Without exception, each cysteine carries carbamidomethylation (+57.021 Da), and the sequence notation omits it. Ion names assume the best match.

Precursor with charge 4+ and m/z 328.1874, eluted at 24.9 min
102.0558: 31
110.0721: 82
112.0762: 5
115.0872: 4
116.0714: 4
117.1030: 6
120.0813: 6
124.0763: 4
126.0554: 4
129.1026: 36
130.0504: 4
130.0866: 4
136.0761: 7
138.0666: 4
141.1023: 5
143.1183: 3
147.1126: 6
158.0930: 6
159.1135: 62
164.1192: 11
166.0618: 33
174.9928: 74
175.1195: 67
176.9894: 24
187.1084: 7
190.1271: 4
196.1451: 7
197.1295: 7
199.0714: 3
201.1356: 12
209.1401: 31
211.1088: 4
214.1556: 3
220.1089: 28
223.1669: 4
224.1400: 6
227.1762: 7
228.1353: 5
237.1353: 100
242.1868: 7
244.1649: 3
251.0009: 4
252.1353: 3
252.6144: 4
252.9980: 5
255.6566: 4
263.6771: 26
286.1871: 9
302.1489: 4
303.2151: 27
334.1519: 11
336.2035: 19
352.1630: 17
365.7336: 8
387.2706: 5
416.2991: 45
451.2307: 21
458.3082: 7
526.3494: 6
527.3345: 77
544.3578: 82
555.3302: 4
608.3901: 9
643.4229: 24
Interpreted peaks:
175.1195,y1 +R
303.2151,y2 +K
416.2991,y3 +L
544.3578,y4 +Q
643.4229,y5 +V
365.7336,y6++ +S
237.1353,b2 +VH
336.2035,b3 +V
451.2307,b4 +D
158.0930,y1-NH3
286.1871,y2-NH3
526.3494,y4-H2O
527.3345,y4-NH3
209.1401,a2
159.1135,internal-SV-CO
187.1084,internal-SV
228.1353,internal-VQ
242.1868,internal-LK
352.1630,internal-HVD
102.0558,imm(E)
110.0721,imm(H)
Leading candidate: VHVDESVQLKR - secure, 99%
Formula: C56H96N18O18; Calculated mass: 1308.7150 Da; Mass error: +4.2 ppm; Share of listed intensity explained: 64%; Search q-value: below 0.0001

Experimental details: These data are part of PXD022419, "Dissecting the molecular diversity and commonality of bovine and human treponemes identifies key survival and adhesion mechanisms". Sample conditions: material: cell pellet. The peptides result from digestion with trypsin. What were the spectra measured on? Q Exactive.